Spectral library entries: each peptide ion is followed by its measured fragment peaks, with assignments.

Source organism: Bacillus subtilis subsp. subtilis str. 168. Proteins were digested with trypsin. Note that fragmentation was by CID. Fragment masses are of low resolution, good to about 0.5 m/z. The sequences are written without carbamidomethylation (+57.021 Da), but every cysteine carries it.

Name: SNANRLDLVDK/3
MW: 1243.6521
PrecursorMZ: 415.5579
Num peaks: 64
147.1 2
157.0 1
185.0 2
202.0 8 b2
223.2 1
229.1 1
237.6 2
262.2 2
263.8 3
272.9 2
303.0 2
306.3 8
311.6 5
314.8 3
320.2 7
328.5 1
341.2 1
351.7 2 y6++
361.1 7 y3
369.0 4
370.1 2
377.6 8 b7-NH3++ or b7-H2O++
378.2 2
383.6 2
386.4 4
397.6 7
398.4 6
399.2 1
404.1 20
406.0 10
406.9 11
409.5 1
425.4 2
430.0 5
434.1 5
434.9 1
461.0 1
462.6 5
473.1 1
474.3 10 y4
475.3 3 y4 iso1
483.5 2
485.1 1
487.0 18 y8++
494.4 1
500.3 2
509.4 2
513.7 2
522.4 100 y9++
523.3 3
526.3 3
527.3 1
541.0 2
562.1 4
563.2 3
570.7 5
571.3 3
579.3 7 y10++
579.9 3
585.0 6
589.4 13 y5
590.5 2 y5 iso1
737.4 1
754.3 3
Posterior probability: 0.99